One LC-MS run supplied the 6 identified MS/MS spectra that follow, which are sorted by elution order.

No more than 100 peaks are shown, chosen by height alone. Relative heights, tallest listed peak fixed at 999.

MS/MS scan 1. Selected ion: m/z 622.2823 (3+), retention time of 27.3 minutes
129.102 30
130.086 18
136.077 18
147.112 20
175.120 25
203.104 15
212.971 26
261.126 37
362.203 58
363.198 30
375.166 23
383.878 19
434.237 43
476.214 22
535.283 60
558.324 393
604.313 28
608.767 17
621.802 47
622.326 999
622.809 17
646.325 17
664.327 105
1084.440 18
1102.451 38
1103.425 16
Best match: TTDLHTC[+71.0371]GDSVETASTR (0.90)
Mods: propionamide on C7 | Calculated mass: 1863.8269 Da | Explained intensity: 16% | Organism: Bos taurus
Fragment ions: 664.327 y6, 535.283 y5, 434.237 y4, 1102.451 b10, 363.198 y3, 175.120 y1, 1084.440 b10-H2O, 646.325 y6-H2O, 203.104 b2

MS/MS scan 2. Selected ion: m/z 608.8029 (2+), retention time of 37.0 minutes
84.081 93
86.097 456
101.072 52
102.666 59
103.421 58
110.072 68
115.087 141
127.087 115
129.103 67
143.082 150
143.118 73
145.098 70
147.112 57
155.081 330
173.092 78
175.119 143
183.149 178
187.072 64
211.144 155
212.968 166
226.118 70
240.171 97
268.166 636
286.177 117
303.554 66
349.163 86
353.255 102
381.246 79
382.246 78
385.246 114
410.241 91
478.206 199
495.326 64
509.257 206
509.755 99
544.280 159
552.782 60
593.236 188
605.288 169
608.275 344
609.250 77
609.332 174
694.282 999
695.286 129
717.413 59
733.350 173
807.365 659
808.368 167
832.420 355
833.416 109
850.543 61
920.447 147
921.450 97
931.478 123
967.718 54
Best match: AAGPLLTDEC[+71.0371]R (0.99)
Mods: propionamide on C10 | Calculated mass: 1215.5918 Da | Explained intensity: 61% | Organism: Bos taurus
Fragment ions: 694.282 y5, 807.365 y6, 268.166 int GPL, 86.097 imm. L/I, 155.081 int GP, 509.257 y8^2, 478.206 y3, 593.236 y4, 183.149 int PL-CO, 808.368 y6 isotope, 211.144 int PL, 143.082 b2, 920.447 y7, 175.119 y1, 115.087 a2, 695.286 y5 isotope, 127.087 int GP-CO, 509.755 y8^2 isotope, 921.450 y7 isotope, 410.241 b5, 349.163 y2, 382.246 a5, 226.118 int AGP

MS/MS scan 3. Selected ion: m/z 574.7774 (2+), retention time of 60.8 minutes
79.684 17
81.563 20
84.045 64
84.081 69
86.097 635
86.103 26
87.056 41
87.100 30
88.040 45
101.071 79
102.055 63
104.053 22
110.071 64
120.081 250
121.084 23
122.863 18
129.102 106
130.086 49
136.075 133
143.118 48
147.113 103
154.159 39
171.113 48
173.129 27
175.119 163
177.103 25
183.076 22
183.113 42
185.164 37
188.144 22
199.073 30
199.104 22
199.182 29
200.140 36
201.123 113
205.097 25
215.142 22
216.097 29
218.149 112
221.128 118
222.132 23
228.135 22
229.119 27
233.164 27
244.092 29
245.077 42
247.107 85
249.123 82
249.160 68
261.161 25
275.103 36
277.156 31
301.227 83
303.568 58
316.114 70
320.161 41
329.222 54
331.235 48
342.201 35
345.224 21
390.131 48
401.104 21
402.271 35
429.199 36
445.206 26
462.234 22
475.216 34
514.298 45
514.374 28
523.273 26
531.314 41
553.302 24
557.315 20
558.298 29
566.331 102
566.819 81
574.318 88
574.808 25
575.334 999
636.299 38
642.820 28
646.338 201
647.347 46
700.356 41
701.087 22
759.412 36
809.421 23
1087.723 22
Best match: [-17.0265]-QYDIDEAIAK (0.99)
Mods: cyclisation to pyroglutamate on the N-terminus | Calculated mass: 1147.5397 Da | Explained intensity: 39% | Organism: Bos taurus
Fragment ions: 86.097 imm. L/I, 646.338 y6, 136.075 imm. Y, 201.123 y2-NH3, 218.149 y2, 129.102 y1-H2O, 147.113 y1, 247.107 a2, 101.071 imm. Q, 316.114 int DEA, 84.081 imm. K-NH3, 84.045 a1, 102.055 imm. E, 130.086 y1-NH3, 331.235 y3, 390.131 b3, 647.347 y6 isotope, 88.040 imm. D, 531.314 y5, 429.199 int IDEA, 200.140 y2-H2O, 759.412 y7, 275.103 b2, 402.271 y4, 87.100 imm. L/I isotope

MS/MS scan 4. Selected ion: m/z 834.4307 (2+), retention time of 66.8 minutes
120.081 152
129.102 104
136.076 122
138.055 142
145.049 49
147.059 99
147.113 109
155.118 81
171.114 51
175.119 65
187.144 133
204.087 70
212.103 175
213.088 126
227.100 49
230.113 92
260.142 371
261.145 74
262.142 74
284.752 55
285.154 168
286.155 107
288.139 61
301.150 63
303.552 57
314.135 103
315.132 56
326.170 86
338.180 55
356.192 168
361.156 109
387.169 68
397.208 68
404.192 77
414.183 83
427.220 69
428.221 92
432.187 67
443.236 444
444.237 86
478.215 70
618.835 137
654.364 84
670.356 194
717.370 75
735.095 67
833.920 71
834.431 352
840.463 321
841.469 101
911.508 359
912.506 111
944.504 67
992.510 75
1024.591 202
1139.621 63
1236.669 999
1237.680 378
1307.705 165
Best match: ATGMAPDIAGLNLPGGGR (0.99)
Mods: none | Calculated mass: 1666.8461 Da | Explained intensity: 64% | Organism: Bos taurus
Fragment ions: 1236.669 y13, 443.236 y5, 1237.680 y13 isotope, 911.508 y10, 834.431 parent^2, 840.463 y9, 1024.591 y11, 670.356 y7, 212.103 b3-H2O, 356.192 int AGLN, 285.154 int GLN, 1307.705 y14, 618.835 y13^2, 213.088 int PD, 912.506 y10 isotope, 361.156 b4, 841.469 y9 isotope, 230.113 b3, 326.170 int PDI, 444.237 y5 isotope, 654.364 y14^2, 414.183 b5-H2O, 397.208 int APDI, 432.187 b5, 175.119 y1, 1139.621 y12, 171.114 int GL

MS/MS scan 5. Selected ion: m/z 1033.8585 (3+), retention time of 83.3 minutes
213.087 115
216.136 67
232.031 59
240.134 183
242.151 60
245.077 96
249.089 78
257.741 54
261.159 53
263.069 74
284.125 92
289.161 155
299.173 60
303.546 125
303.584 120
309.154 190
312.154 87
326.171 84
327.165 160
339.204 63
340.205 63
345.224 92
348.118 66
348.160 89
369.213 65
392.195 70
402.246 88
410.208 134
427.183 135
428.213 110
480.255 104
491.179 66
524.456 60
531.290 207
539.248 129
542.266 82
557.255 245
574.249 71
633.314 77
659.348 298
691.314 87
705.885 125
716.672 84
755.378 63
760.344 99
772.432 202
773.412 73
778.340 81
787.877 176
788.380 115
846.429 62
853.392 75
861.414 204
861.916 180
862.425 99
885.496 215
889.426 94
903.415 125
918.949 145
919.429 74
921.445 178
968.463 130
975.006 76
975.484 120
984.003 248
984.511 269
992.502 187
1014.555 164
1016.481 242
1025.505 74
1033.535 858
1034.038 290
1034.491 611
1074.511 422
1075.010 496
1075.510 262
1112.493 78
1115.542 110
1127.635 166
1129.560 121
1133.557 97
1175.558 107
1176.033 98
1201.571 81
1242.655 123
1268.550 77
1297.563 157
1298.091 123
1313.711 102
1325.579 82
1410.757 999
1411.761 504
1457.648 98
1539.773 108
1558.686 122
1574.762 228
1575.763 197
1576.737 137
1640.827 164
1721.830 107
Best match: VMSEMLTELVPTQTEPADLELLQELNR (0.99)
Mods: none | Calculated mass: 3098.5516 Da | Explained intensity: 37% | Organism: Bos taurus
Fragment ions: 1410.757 y12, 1411.761 y12 isotope, 659.348 y5, 984.511 y17^2 isotope, 984.003 y17^2, 557.255 int PTQTE, 1016.481 b9-H2O, 885.496 y7, 531.290 y4, 772.432 y6, 309.154 int PTQ-H2O, 1127.635 y9, 1640.827 y14, 1014.555 y8, 327.165 int PTQ, 289.161 y2, 705.885 y12^2, 1242.655 y10, 975.484 y17-NH3^2, 428.213 int PTQT, 1115.542 b10-H2O, 1539.773 y13, 1313.711 y11, 1133.557 b10, 284.125 int PAD, 402.246 y3, 691.314 b6, 975.006 y17-H2O^2

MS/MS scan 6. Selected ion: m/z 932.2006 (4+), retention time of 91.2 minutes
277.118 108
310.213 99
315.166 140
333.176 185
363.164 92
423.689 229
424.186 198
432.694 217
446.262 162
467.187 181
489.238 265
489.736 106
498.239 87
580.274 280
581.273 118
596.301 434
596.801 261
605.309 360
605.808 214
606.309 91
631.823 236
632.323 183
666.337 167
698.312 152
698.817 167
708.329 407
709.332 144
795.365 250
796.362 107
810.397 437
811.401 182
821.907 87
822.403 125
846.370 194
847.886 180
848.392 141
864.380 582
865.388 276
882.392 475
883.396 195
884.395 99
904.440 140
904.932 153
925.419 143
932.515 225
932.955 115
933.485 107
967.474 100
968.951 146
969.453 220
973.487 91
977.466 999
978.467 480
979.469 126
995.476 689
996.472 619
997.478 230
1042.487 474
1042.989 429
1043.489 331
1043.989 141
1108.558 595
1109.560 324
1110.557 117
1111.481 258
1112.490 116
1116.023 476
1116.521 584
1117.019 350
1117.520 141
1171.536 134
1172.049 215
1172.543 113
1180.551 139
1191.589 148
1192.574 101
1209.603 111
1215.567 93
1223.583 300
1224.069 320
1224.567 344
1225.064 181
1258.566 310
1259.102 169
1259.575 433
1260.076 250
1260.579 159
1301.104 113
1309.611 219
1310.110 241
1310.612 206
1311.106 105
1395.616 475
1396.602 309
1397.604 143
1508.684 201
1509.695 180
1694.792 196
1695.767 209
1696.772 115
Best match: [+42.0106]-AESHLQSSLITASQFFEIWLHFDADGSGYLEGK (0.99)
Mods: acetylation on the N-terminus | Calculated mass: 3724.7686 Da | Explained intensity: 84% | Organism: Bos taurus
Fragment ions: 977.466 b9-H2O, 995.476 b9, 996.472 b9 isotope, 1108.558 b10, 1116.521 y19^2 isotope, 864.380 b8-H2O, 978.467 b9-H2O isotope, 1116.023 y19^2, 882.392 b8, 1395.616 y13, 1042.487 y18^2, 810.397 y8, 596.301 b11-H2O^2, 1259.575 y12 isotope, 1042.989 y18^2 isotope, 708.329 b6, 605.309 b11^2, 1117.019 y19^2 2nd isotope, 1043.489 y18^2 2nd isotope, 1109.560 b10 isotope, 1258.566 y12, 1223.583 y21^2, 580.274 b5, 865.388 b8-H2O isotope, 489.238 b9-H2O^2, 596.801 b11-H2O^2 isotope, 1111.481 y11, 795.365 b7, 1310.110 y23^2 isotope, 631.823 b12-H2O^2, 997.478 b9 2nd isotope, 969.453 y17^2 isotope, 1309.611 y23^2, 432.694 b8-H2O^2, 605.808 b11^2 isotope, 1310.612 y23^2 2nd isotope, 1508.684 y14, 424.186 int FFE, 1694.792 y15, 883.396 b8 isotope, 333.176 y3, 632.323 b12-H2O^2 isotope, 811.401 y8 isotope, 467.187 b4, 847.886 y15^2, 1509.695 y14 isotope, 1259.102 y22^2, 698.817 y13^2 isotope, 666.337 y6, 446.262 y4, 1260.579 y12 2nd isotope, 698.312 y13^2, 1191.589 b11-H2O, 968.951 y17^2, 709.332 b6 isotope, 925.419 y9, 848.392 y15^2 isotope, 1043.989 y18^2 3rd isotope, 1117.520 y19^2 3rd isotope, 315.166 y3-H2O, 904.440 y16^2, 1171.536 y20-NH3^2, 979.469 b9-H2O 2nd isotope, 822.403 b15^2 isotope, 581.273 b5 isotope, 1110.557 b10 2nd isotope, 1112.490 y11 isotope, 1209.603 b11, 277.118 int FE, 796.362 b7 isotope, 489.736 b9-H2O^2 isotope, 1311.106 y23^2 3rd isotope, 1192.574 b11-NH3, 884.395 b8 2nd isotope, 363.164 int SQF, 606.309 b11^2 2nd isotope, 498.239 b9^2, 821.907 b15^2

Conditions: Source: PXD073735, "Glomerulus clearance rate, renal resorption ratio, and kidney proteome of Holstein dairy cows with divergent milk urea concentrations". Species of origin: Bos taurus. The sample: strain: German Holstein; material: kidney cortex and medulla; medium: total mixed ration, 15% crude protein. Enzymatic digestion was performed using trypsin. Acquisition was done on Q Exactive HF.